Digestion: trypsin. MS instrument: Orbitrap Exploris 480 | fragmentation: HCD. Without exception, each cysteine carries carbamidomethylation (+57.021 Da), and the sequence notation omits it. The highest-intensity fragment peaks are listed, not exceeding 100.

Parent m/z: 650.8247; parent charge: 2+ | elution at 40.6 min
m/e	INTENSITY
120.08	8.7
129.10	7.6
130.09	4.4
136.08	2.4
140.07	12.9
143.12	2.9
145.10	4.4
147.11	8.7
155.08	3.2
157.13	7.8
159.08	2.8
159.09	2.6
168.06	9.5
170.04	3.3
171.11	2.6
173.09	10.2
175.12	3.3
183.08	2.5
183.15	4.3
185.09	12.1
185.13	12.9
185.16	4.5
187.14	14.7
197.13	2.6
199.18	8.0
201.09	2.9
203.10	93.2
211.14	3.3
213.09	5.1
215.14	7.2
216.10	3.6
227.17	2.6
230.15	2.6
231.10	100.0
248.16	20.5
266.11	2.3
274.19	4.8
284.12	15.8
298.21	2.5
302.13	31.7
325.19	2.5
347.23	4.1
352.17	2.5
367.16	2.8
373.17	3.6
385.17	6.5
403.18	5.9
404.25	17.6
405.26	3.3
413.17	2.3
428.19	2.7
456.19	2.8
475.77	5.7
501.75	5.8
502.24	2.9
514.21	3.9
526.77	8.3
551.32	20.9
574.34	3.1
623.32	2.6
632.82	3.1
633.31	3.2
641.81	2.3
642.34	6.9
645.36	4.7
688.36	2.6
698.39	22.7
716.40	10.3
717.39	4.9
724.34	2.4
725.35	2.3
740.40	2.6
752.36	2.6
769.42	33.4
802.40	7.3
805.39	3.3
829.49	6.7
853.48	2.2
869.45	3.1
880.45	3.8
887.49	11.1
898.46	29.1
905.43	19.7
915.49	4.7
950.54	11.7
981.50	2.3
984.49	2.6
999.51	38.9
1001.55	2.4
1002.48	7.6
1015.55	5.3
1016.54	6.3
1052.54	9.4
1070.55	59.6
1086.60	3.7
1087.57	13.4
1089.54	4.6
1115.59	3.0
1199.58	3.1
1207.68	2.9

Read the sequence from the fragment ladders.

The precursor ion (m/z 650.8247, charge 2+) has a neutral mass of 1299.635 Da.

y ladder from the C-terminus, baseline water + proton = 19.018:
y1 147.11: +128.09 = K
y2 248.16: +101.05 = T
y3 347.23: +99.07 = V
y4 404.25: +57.02 = G
y5 551.32: +147.07 = F
y6 698.39: +147.07 = F
y7 769.42: +71.03 = A
y8 898.46: +129.04 = E
y9 999.51: +101.05 = T
y10 1070.55: +71.04 = A
y11 1199.58: +129.03 = E
Remaining mass between the last y ion and MH+: 101.06 = T

b ions, from the N-terminus, starting at a proton (1.007):
b2 231.10: +230.09 = maybe E + T, or M + V; order not shown
b3 302.13: +71.03 = A
b4 403.18: +101.05 = T

Assigned peptide TEATEAFFGVTK, theoretical mass 1299.635 Da.

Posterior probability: 0.99
Ions assigned:
  231.10 b2
  203.10 a2
  1070.55 y10
  999.51 y9
  769.42 y7
  302.13 b3
  898.46 y8
  698.39 y6
  551.32 y5
  248.16 y2
  404.25 y4
  284.12 b3-H2O
  173.09 AT internal
  1052.54 y10-H2O
  147.11 y1
  120.08 imm. F
  526.77 y10-H2O(2+)
  129.10 y1-H2O
  385.17 b4-H2O
  403.18 b4
  213.09 b2-H2O
  145.10 AT-CO internal
  130.09 y1-NH3
  347.23 y3
  514.21 b5-H2O
  880.45 y8-H2O
  373.17 ATEA internal
  155.08 AT-H2O internal
  1199.58 y11
  201.09 EA internal
  230.15 y2-H2O
  183.08 EA-H2O internal
  641.81 p-H2O(2+)
  981.50 y9-H2O